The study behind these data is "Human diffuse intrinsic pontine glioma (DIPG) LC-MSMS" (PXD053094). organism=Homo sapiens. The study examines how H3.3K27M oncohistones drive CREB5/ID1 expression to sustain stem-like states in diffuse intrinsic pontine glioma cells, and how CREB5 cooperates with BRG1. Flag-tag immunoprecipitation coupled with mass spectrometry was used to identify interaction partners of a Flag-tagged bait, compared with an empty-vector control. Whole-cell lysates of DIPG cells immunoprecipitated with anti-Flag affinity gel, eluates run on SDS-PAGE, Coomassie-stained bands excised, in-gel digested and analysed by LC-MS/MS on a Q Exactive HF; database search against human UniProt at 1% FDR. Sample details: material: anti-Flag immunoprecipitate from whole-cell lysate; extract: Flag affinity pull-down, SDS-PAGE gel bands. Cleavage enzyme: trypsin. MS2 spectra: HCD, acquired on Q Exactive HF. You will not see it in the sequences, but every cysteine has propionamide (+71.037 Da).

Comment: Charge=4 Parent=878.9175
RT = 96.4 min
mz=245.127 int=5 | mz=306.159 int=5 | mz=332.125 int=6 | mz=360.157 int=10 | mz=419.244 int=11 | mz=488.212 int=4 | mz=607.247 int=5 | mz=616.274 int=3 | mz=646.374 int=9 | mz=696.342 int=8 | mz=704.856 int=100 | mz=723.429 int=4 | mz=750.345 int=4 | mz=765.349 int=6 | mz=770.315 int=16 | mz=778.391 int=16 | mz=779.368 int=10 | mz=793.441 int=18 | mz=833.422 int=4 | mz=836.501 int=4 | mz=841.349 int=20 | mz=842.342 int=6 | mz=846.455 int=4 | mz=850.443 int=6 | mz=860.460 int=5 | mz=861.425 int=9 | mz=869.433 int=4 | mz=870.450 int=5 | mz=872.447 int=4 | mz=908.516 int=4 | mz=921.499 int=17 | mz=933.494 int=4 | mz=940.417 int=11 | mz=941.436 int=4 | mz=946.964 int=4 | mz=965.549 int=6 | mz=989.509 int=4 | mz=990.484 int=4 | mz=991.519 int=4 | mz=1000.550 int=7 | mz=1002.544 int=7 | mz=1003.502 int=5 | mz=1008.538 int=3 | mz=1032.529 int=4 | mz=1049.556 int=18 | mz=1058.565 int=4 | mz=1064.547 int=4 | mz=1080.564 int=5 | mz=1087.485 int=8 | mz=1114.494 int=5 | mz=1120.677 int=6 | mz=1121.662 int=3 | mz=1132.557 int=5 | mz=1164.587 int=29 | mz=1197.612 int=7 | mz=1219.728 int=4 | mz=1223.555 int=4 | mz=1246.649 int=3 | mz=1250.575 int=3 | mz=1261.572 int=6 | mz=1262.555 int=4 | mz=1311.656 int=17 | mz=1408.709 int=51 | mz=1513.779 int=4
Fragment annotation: y4 607.25 | y5 770.32 | y6 841.35 | y7 940.42 | y8 1087.49 | y9 1250.58 | b6 750.35 | b17 2+ 946.96 | b18 2+ 1003.50
Candidate peptides:
#1 LYSEEQPQEAVPHLEAALQEYFVAYEECR (prob. 90%)
Precursor mass error: +4.7 ppm | Explained intensity: 13% | Backbone bonds with an ion: 9 of 28 | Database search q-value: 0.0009 | Protein match: Prolyl 3-hydroxylase 1 (P3H1, Q32P28) | Position in protein: 215-243 | Species: Homo sapiens